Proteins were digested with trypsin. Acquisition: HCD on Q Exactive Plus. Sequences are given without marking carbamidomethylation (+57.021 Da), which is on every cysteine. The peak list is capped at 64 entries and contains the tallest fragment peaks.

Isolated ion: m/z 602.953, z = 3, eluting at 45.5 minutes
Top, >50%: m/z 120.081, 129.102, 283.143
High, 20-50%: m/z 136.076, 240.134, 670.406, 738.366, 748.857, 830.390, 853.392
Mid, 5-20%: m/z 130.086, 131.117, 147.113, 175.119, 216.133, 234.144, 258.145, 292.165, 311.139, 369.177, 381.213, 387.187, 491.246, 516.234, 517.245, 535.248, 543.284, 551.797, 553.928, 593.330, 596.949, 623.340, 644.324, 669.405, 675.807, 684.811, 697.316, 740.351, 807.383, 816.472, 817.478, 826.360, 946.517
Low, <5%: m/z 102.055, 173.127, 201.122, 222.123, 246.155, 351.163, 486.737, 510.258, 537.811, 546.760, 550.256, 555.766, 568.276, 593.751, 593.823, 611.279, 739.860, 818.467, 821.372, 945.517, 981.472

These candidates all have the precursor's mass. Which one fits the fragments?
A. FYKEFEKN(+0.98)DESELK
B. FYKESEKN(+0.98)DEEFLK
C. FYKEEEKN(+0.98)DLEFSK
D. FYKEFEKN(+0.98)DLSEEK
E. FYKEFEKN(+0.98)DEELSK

The answer is C. Matched b and y ions stand at 8 for A, 6 for B, 17 for C, 8 for D and 9 for E.

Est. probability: 99%
Fragment annotation: 147.113 is y1 +K; 234.144 is y2 +S; 381.213 is y3 +F; 510.258 is y4 +E; 623.340 is y5 +L; 738.366 is y6 +D; 853.392 is y7 +N(+0.98); 491.246 is y8²⁺ +K; 555.766 is y9²⁺ +E; 684.811 is y11²⁺ +EE; 748.857 is y12²⁺ +K; 830.390 is y13²⁺ +Y; 553.928 is y13³⁺; 311.139 is b2 +FY; 568.276 is b4 +KE; 697.316 is b5 +E; 826.360 is b6 +E; 535.248 is b8²⁺ +KN(+0.98); 129.102 is y1-H2O; 130.086 is y1-NH3; 216.133 is y2-H2O; 546.760 is y9-H2O²⁺; 611.279 is y10-H2O²⁺; 675.807 is y11-H2O²⁺; 739.860 is y12-H2O²⁺; 740.351 is y12-NH3²⁺; 283.143 is a2; 596.949 is precursor-H2O³⁺; 240.134 is internal-KE-H2O; 258.145 is internal-KE; 292.165 is internal-YK; 369.177 is internal-KEE-H2O; 387.187 is internal-KEE; 102.055 is immonium E; 120.081 is immonium F; 136.076 is immonium Y